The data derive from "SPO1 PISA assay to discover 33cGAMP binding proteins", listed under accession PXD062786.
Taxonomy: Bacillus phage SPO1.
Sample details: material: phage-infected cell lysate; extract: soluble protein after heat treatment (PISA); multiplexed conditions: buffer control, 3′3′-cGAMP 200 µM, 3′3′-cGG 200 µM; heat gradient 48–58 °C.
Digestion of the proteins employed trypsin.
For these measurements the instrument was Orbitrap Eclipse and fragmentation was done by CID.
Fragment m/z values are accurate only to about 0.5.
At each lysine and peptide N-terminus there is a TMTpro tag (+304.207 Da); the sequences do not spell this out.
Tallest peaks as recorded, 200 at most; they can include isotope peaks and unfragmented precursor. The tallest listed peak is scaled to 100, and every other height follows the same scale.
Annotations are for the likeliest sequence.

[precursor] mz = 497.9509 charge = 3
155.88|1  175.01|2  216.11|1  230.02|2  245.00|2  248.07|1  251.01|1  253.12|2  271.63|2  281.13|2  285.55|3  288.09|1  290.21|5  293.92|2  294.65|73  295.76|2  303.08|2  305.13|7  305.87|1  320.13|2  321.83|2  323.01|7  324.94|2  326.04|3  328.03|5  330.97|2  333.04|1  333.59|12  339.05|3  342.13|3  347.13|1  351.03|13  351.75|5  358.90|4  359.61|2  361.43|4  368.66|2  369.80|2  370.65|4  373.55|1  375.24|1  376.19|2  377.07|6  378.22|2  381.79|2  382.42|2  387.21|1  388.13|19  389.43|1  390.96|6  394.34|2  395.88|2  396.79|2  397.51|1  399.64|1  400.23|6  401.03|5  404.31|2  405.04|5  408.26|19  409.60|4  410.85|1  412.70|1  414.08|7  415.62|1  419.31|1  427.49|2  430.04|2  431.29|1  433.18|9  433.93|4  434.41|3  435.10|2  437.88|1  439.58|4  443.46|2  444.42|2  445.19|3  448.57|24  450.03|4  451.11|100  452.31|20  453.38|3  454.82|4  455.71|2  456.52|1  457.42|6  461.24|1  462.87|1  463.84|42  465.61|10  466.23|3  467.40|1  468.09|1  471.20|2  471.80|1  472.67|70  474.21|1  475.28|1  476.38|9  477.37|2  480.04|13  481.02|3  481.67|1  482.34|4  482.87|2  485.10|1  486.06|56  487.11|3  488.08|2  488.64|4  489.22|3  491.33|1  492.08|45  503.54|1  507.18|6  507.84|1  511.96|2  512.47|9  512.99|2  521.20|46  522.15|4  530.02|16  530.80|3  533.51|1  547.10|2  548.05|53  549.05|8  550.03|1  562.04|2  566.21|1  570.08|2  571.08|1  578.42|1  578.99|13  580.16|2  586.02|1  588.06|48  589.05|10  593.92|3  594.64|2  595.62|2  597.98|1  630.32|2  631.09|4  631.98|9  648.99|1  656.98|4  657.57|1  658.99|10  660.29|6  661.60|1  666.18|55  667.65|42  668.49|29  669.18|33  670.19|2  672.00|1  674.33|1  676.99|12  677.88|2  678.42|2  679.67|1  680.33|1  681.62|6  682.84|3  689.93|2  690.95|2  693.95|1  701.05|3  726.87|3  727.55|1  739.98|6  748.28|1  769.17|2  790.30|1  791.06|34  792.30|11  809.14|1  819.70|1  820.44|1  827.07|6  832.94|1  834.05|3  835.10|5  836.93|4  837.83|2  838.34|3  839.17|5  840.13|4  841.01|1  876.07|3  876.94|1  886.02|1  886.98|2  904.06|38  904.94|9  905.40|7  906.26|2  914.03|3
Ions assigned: y(1) +K at 451.11 | y(2) +H at 588.06 | y(2)²⁺ at 294.65 | y(3)²⁺ +L at 351.03 | y(4)²⁺ +N at 408.26 | y(5)²⁺ +E at 472.67 | b(2) +QD at 548.05 | b(3) +E at 676.99 | b(4) +N at 791.06 | b(5) +L at 904.06 | b(6)²⁺ +H at 521.20 | b(3)-H2O at 658.99 | a(1) at 405.04 | b(1) or y(1)-H2O at 433.18 | b(6)-NH3²⁺ or b(6)-H2O²⁺ at 512.47 | y(6)²⁺ or b(2)-H2O at 530.02 | p-H2O³⁺ at 492.08 | b(2) iso1 at 549.05 | y(2) iso1 at 589.05 | b(3) iso1 at 677.88 | b(5) iso1 at 904.94
Suggested sequence: QDENLHK - 0.99
Modified residues: only the fixed ones; Molecular formula: C52[13C]14H108N14[15N]4O20; Calculated monoisotopic mass: 1490.8338 Da